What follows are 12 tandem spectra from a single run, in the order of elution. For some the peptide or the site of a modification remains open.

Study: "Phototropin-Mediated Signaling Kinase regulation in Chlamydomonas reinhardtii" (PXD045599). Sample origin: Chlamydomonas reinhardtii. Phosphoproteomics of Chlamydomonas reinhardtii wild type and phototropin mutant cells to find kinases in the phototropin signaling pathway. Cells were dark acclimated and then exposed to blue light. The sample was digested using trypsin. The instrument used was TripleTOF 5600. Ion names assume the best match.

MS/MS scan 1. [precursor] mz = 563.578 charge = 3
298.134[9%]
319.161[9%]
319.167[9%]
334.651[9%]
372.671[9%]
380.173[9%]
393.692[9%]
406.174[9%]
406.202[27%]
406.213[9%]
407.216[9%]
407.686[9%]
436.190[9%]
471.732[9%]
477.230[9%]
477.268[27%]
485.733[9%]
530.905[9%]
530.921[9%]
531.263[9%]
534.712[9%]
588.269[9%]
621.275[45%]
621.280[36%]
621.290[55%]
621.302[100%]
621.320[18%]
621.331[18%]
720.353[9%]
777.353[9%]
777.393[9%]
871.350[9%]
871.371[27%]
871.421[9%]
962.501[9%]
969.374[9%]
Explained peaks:
319.167,y3 +GSR
406.202,y4 +S
477.230,y5 +A
621.290,y7 +GS
720.353,y8 +V
777.393,y9 +G
969.374,b10
534.712,b11^2 +V
298.134,b3-98
407.686,b9-98^2
871.371,b10-98
436.190,b10-98^2
485.733,b11-98^2
530.921,prec-98^3
Interpretation: S[Phospho]LDGHHGGAGVGSASGSR (0.90)
Explained intensity: 35%
Residues whose order the peaks leave open: S1-A9, G12-S13, G16-R18

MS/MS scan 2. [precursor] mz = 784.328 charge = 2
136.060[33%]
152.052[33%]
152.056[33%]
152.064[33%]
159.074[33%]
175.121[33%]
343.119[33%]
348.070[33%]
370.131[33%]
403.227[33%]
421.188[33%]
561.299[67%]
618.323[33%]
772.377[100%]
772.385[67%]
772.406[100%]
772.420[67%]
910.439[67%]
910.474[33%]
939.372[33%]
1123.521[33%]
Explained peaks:
175.121,y1 +R
403.227,y3 +VE
561.299,y5 +SA
618.323,y6 +G
772.385,y8 +PG
370.131,b4-18
159.074,a2
Interpretation: DANSGPSS[Phospho]PGGSAVER (0.60); alternatively DANS[Phospho]GPSSPGGSAVER (0.15); alternatively DANSGPS[Phospho]SPGGSAVER (0.10)
Same sequence; the site is what is uncertain.

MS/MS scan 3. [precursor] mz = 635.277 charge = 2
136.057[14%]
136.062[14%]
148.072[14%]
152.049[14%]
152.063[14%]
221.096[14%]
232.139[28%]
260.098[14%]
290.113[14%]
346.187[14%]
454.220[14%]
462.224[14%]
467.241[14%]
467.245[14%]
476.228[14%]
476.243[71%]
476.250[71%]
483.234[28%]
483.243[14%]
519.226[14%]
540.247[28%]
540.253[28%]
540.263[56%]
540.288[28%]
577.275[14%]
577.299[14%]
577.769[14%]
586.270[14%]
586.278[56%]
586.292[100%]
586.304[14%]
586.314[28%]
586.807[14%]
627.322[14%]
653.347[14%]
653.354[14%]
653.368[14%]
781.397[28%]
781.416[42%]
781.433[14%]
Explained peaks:
232.139,y2 +GR
346.187,y3 +N
483.243,y4 +H
540.263,y5 +G
653.347,y6 +L
781.397,y8 +GA
221.096,b2 +YG
476.243,y10-98^2
290.113,b3-98
519.226,b6-98
586.278,prec-98^2
Interpretation: YGS[Phospho]TGALGHNGR (0.70); alternatively YGST[Phospho]GALGHNGR (0.25)
Same sequence; the site is what is uncertain.

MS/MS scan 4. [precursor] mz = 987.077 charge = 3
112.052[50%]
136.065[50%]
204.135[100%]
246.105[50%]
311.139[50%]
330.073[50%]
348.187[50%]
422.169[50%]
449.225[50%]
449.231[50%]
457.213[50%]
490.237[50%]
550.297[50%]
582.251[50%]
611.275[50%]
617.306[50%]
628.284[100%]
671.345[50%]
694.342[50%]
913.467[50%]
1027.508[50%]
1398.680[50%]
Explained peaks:
204.135,y2 +GK
348.187,y4 +GS
449.231,y5 +T
694.342,y8 +SGT
671.345,b8
Interpretation: LPGSSSAAAGNNGNGAASTAS[Phospho]AGS[Phospho]M[Oxidation]SGTTGSGK (0.20); alternatively LPGSSSAAAGNNGNGAAS[Phospho]TAS[Phospho]AGSM[Oxidation]SGTTGSGK (0.10); alternatively LPGSSSAAAGNNGNGAAST[Phospho]AS[Phospho]AGSM[Oxidation]SGTTGSGK (0.05); alternatively LPGSSSAAAGNNGNGAAST[Phospho]ASAGS[Phospho]M[Oxidation]SGTTGSGK (0.05); alternatively something unlisted (0.60)
Same sequence; the site is what is uncertain.

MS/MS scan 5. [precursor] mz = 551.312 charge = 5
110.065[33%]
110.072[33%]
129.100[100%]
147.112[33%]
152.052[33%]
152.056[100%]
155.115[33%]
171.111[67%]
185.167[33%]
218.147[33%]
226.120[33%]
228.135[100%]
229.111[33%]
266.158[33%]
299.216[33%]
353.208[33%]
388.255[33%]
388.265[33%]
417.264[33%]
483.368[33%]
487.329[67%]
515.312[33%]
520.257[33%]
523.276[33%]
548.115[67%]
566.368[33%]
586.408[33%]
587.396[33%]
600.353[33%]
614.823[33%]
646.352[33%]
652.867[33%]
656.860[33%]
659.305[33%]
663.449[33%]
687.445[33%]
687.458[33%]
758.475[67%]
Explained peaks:
147.112,y1 +K
218.147,y2 +A
388.255,y4 +GL
487.329,y5 +V
687.445,y7 +TV
758.475,y8 +A
110.072,immonium H
Interpretation: KAVIVANKDDGSSVRPYGHATVVGLAK (0.60); alternatively something unlisted (0.40)

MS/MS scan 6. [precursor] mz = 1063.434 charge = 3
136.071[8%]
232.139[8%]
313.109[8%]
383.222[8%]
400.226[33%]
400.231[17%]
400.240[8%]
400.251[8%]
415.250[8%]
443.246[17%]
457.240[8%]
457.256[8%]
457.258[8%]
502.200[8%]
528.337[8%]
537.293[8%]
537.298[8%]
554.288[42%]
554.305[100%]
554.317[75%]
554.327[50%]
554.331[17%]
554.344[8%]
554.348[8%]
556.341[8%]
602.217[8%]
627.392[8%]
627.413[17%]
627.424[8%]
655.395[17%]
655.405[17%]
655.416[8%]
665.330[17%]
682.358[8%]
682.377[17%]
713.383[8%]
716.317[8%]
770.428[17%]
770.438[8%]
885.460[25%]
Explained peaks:
232.139,y2 +GR
400.231,y4 +PA
457.256,y5 +G
554.305,y6 +P
682.358,y7 +Q
443.246,b5
655.395,b7 +LV
770.428,b8 +D
885.460,b9 +D
665.330,y7-17
Interpretation: RGGATLVDDGDDDT[Phospho]DGDYDDDQDQPGPAGR (0.50); alternatively RGGATLVDDGDDDTDGDY[Phospho]DDDQDQPGPAGR (0.40)
Same sequence; the site is what is uncertain.

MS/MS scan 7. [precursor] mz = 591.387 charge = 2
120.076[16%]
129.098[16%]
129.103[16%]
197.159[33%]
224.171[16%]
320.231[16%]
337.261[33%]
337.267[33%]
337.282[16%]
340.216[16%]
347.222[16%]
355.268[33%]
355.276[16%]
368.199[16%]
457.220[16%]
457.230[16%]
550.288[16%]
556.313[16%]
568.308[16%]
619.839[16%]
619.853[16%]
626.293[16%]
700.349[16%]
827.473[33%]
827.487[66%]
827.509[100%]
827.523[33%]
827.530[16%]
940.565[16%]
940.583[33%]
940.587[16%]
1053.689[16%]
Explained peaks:
347.222,y3 +SLK
827.509,y8
940.583,y9 +I
355.268,b3 +KLI
129.103,y1-18
337.261,b3-18
568.308,internal PGNVIS
Interpretation: KLIPGNVISLK (0.90)
Explained intensity: 32%
Residues whose order the peaks leave open: K1-L2, P4-I8, S9-K11

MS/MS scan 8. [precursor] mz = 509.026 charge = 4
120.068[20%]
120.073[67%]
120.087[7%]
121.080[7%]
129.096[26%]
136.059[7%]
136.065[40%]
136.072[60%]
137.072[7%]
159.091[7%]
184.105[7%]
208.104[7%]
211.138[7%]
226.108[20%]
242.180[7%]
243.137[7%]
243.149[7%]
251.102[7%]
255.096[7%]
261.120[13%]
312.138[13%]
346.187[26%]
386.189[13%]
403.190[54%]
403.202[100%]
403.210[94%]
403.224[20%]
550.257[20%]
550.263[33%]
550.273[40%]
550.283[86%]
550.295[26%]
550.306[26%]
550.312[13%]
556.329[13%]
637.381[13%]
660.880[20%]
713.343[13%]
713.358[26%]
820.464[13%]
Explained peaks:
346.187,y3 +GNR
403.202,y4 +G
550.273,y5 +F
713.343,y6 +Y
243.149,b2 +NK
403.224,b10^3
660.880,b11^2 +I
386.189,y4-17
Interpretation: NKNVSYLKYPIYFGGNR (0.90)
Explained intensity: 24%
Residues whose order the peaks leave open: N1-K2, N3-P10, G15-R17

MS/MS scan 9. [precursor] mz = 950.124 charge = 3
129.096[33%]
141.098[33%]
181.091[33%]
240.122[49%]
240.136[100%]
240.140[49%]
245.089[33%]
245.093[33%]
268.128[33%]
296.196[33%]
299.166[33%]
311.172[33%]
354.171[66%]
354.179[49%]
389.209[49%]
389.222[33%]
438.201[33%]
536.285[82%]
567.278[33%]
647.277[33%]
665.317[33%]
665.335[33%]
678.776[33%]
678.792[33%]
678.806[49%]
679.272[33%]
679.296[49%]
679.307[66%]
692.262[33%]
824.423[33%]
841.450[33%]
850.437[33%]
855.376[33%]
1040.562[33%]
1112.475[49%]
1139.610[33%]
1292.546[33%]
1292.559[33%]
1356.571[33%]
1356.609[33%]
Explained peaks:
389.209,y4
536.285,y5 +F
665.317,y6 +E
1112.475,y10
1356.571,y12 +PM[Oxidation]
678.776,y12^2
855.376,y16^2
299.166,b3 +ANL
841.450,b9
1139.610,b13
1292.559,y12-64
567.278,b6-17
824.423,b9-17
240.136,internal PAA
354.179,internal PAAN
679.272,y12^2+i
Interpretation: ANLGDLSGLAAGVPAANPM[Oxidation]M[Oxidation]DGQEFNGAK (0.90)
Explained intensity: 43%
Residues whose order the peaks leave open: A1-L3, G4-L9, A10-V13, P14-N17, P18-M19, M20-Q23, N26-K29

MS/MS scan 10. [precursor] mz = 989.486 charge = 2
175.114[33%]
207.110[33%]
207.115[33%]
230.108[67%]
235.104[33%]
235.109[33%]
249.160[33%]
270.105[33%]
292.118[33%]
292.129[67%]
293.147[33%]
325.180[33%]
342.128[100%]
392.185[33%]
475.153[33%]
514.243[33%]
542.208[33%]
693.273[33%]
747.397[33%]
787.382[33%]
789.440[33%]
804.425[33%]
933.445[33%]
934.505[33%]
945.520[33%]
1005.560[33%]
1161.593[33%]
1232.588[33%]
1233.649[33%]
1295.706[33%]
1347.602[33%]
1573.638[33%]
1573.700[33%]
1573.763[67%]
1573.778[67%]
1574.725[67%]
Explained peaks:
747.397,y7
804.425,y8 +G
933.445,y9 +E
1161.593,y11 +EV
1232.588,y12 +A
1573.763,y15 +PED
787.382,y15^2
235.109,b2 +SF
292.129,b3 +G
207.115,a2
342.128,internal PED
542.208,internal PEDAE
Interpretation: SFGLPEDAEVEGVSASLDR (0.90)
Explained intensity: 37%
Residues whose order the peaks leave open: S1-F2, P5-D7, E9-V10, V13-R19

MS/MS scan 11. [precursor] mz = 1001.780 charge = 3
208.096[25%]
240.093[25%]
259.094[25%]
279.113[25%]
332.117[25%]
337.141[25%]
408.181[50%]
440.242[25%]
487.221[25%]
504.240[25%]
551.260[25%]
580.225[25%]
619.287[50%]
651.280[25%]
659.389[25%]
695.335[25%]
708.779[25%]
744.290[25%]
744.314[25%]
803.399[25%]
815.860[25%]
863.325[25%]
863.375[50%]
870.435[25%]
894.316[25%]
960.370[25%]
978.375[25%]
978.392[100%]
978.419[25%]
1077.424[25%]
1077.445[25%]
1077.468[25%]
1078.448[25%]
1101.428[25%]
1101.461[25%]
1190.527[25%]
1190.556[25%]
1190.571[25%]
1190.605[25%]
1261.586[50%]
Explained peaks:
504.240,y4
863.325,y7 +DED
978.375,y8 +D
1077.424,y9 +V
1190.527,y10 +L
408.181,b4
580.225,b6 +GD
1101.428,b10
708.779,b13^2 +EAD
744.290,b14^2 +A
487.221,y4-17
960.370,y8-18
Interpretation: [Gln->pyro-Glu]-QQPAGDKS[Phospho]PEEADAAALALVDDEDEEAR (0.90)
Explained intensity: 28%
Residues whose order the peaks leave open: Q1-A4, G5-D6, K7-E10, E11-D13, A15-A18, D22-D24, E25-R28

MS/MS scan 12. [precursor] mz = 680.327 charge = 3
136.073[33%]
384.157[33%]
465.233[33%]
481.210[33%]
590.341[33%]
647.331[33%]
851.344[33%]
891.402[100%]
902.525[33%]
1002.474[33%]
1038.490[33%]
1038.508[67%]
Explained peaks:
647.331,y6
891.402,y8 +DE
1038.490,y9 +F
384.157,b3 +YGY
481.210,b4 +P
136.073,immonium Y
Interpretation: YGYPFPYLFDESQDVAK (0.90)
Explained intensity: 53%
Residues whose order the peaks leave open: Y1-Y3, F5-L8, D10-E11, S12-K17